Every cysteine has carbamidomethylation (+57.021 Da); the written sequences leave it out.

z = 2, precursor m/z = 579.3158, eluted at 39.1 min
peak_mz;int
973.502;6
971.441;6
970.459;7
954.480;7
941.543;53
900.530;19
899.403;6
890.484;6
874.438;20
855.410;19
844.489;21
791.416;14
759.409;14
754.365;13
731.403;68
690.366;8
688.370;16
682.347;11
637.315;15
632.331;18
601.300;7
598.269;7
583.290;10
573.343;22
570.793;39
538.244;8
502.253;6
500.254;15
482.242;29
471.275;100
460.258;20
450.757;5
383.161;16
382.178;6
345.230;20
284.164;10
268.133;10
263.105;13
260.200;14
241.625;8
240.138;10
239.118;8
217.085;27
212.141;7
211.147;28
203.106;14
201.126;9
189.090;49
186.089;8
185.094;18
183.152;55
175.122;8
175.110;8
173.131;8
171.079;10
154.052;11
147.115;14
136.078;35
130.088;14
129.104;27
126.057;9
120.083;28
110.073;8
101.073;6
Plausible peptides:
1. SEPIVNEELK: 99%
Mods: none
Chemical formula: C50H84N12O19
Precursor error: +16.8 ppm
Cleavages seen: 6 of 9
Source protein: DUF1456 family protein (RAK27_14875, A0AAW9K6V1)
Position in protein: 55-64
Organism: Carnobacterium maltaromaticum
Observed mass: 1156.617 Da
Residues whose order the peaks leave open: S1-E2, N6-E8
Peaks accounted for: y1-H2O 129.104 | y1-NH3 130.088 | y1 147.115 | a2 189.090 | b2 217.085 | y2 260.200 | y8++ 471.275 | y5 632.331 | int. PIVNEE 682.347 | y6 731.403 | y7 844.489 | y8 941.543

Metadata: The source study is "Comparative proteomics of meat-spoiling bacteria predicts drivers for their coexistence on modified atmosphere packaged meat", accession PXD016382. Recorded for this sample: material: bacterial cells; medium: meat simulation medium; time: exponential growth phase. Proteins were proteolysed with trypsin. Precursors were fragmented using HCD; instrument: Q Exactive HF-X.